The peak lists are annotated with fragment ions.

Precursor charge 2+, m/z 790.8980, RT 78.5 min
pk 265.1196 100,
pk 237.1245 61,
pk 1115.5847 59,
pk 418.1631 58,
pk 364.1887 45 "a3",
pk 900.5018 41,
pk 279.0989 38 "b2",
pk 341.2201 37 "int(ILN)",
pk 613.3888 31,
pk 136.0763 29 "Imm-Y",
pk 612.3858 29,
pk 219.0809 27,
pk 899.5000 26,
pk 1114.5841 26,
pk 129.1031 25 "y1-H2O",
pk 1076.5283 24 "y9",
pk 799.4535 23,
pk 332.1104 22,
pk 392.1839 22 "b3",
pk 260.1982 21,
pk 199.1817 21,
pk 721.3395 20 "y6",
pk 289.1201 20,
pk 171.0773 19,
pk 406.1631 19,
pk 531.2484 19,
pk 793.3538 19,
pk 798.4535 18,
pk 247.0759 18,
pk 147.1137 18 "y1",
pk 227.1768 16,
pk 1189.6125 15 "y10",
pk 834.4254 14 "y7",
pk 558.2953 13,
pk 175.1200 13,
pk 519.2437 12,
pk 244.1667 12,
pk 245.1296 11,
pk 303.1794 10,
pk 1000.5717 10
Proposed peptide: YDILNQISDDEKK, probability 0.99
Modifications: none
Precursor mass error: +5.4 ppm
Share of listed intensity explained: 27%
Backbone bonds with an ion: 6 of 12
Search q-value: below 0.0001
Protein: Malate dehydrogenase, cytoplasmic (MDH1, P83778)
Position in protein: 303-315
Precursor neutral mass: 1579.781 Da
Order not fixed by the main ion series: Y1-D2, N5-Q6, S8-K12

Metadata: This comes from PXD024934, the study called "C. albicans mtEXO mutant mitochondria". Derived from Candida albicans. Protein cleavage by trypsin. Tandem mass spectra were obtained on LTQ Orbitrap Elite by means of HCD fragmentation.